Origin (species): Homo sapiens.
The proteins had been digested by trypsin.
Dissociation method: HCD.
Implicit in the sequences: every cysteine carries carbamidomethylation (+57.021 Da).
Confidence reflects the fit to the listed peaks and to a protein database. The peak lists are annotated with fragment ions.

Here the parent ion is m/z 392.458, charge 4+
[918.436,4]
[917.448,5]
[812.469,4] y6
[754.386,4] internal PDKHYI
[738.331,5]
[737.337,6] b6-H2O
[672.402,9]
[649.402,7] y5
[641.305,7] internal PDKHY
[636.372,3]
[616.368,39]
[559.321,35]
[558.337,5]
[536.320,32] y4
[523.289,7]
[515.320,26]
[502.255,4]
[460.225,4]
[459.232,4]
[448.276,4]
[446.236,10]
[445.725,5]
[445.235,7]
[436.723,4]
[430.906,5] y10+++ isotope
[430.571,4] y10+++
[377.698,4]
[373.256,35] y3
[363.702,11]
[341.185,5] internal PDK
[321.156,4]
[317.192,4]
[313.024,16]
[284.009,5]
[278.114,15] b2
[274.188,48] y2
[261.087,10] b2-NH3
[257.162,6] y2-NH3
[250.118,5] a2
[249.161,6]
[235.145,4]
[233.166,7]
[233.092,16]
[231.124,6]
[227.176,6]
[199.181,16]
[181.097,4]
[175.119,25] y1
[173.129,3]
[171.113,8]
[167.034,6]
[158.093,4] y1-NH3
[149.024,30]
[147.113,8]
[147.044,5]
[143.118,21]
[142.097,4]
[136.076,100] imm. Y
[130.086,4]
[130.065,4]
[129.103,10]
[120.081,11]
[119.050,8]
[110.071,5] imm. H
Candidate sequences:
- YNPDKHYIYVVR | 99%
Modified residues: none
Species: Homo sapiens